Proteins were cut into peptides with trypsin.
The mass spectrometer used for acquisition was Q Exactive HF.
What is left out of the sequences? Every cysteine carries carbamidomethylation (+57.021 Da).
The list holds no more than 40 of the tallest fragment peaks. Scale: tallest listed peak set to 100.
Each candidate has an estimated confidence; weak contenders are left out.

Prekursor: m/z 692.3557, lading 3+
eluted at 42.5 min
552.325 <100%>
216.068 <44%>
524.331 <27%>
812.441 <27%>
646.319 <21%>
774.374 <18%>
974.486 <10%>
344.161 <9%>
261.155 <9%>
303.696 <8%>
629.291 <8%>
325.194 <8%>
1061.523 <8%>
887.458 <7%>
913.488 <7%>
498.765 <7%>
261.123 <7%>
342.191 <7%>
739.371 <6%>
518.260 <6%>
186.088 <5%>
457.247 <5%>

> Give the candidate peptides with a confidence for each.
RNAPLPYTTSSLQQDAANK (near certain)

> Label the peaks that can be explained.
- 261.16: y2+
- 518.26: y5+
- 646.32: y6+
- 774.37: y7+
- 887.46: y8+
- 974.49: y9+
- 1061.52: y10+
- 342.19: b3+
- 552.33: b5+
- 325.19: b6++
- 812.44: b7+
- 913.49: b8+
- 457.25: b8++
- 629.29: y6-NH3+
- 498.77: b9-H2O++
- 524.33: a5+
- 186.09: internal NA
- 261.12: internal PY

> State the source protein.
DNA topoisomerase 1 (topA, A0AAX1K4Q7), residues 266 to 284.